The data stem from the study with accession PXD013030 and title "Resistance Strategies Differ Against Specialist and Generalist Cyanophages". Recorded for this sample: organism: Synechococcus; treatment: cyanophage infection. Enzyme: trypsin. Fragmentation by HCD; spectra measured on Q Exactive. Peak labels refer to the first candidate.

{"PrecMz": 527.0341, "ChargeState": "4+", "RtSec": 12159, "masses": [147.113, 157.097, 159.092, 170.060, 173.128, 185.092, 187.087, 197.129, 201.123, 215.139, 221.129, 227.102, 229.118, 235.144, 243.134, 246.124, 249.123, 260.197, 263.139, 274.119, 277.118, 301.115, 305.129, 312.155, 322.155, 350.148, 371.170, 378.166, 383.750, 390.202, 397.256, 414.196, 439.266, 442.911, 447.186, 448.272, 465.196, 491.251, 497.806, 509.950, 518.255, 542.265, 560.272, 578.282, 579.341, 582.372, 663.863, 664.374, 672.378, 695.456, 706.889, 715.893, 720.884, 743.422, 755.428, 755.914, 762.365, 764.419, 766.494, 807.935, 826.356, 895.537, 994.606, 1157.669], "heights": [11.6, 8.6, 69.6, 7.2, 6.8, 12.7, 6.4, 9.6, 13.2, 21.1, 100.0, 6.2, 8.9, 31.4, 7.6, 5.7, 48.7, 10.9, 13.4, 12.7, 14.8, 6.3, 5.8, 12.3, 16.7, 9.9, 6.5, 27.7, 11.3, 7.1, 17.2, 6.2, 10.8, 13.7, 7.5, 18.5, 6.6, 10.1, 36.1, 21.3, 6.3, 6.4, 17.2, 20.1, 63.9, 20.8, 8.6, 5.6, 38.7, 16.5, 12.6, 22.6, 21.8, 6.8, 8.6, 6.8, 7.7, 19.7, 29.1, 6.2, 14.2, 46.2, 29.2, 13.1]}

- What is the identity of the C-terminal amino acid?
  K, that is, lysine.

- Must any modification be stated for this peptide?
  Yes, it is modified: carbamidomethylation on K14.

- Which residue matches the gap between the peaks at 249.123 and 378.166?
  Here the gap is 129.043, a match for glutamate (E) with its residue mass of 129.043.

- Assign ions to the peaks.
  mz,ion
147.11,y1
260.20,y2
397.26,y3
582.37,y4
695.46,y5
766.49,y6
383.75,y6++
895.54,y7
448.27,y7++
994.61,y8
497.81,y8++
1157.67,y9
579.34,y9++
672.38,y10++
715.89,y11++
764.42,y12++
509.95,y12+++
807.94,y13++
249.12,b2
378.17,b3
491.25,b4
578.28,b5
762.37,b7
439.27,y7-H2O++
663.86,y10-NH3++
706.89,y11-H2O++
560.27,b5-H2O
221.13,a2
157.10,int(SP-CO)
173.13,int(LS-CO)
185.09,int(SP)
201.12,int(LS)
215.14,int(EL-CO)
229.12,int(VE)
235.14,int(YV-CO)
243.13,int(EL)
246.12,int(SW-CO)
263.14,int(YV)
274.12,int(SW)
277.12,int(FE)
322.16,int(WY-CO)
350.15,int(WY)
371.17,int(PSW)
390.20,int(FEL)
159.09,immonium W

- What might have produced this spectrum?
  TFELSPSWYVEALK[+57.0215]HIK (prob. 0.85)

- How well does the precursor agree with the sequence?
  A theoretical m/z of 527.0321 puts the error at +3.8 ppm.

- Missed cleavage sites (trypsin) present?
  Zero missed sites.